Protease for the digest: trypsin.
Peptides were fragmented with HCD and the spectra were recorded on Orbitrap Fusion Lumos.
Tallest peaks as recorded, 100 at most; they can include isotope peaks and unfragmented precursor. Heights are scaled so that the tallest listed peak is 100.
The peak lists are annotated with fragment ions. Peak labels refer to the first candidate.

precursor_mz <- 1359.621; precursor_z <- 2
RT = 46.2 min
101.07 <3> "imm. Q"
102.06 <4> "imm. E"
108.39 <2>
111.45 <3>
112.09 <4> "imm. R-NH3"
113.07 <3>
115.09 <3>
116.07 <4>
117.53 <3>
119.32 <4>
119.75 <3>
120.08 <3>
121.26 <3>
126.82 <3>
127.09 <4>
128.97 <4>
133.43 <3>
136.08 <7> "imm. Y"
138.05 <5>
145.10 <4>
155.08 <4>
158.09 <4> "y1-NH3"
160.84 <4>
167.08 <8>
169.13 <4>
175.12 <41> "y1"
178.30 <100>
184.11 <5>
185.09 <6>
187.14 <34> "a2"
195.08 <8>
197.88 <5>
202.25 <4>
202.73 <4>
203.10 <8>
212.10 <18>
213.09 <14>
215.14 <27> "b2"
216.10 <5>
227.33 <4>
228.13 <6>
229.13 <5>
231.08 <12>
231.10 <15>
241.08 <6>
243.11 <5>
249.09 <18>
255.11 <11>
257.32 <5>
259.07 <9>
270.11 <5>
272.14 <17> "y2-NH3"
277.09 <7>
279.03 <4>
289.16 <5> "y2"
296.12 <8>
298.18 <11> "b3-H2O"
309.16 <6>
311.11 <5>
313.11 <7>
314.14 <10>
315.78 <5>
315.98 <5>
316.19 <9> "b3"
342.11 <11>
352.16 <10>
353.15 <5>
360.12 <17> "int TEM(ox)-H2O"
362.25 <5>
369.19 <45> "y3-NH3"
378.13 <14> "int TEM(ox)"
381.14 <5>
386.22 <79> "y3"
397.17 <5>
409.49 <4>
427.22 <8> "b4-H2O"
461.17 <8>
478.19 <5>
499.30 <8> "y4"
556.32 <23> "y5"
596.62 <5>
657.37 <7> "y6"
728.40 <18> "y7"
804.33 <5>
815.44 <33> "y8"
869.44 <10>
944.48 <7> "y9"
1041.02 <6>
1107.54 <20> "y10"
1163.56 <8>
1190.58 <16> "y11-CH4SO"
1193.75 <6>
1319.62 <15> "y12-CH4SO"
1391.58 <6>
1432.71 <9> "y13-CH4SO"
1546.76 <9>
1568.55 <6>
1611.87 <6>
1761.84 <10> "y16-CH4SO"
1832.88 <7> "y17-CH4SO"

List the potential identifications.
TLTEM(ox)TEASQNLEM(ox)YESATGIPNR
Match probability: 99%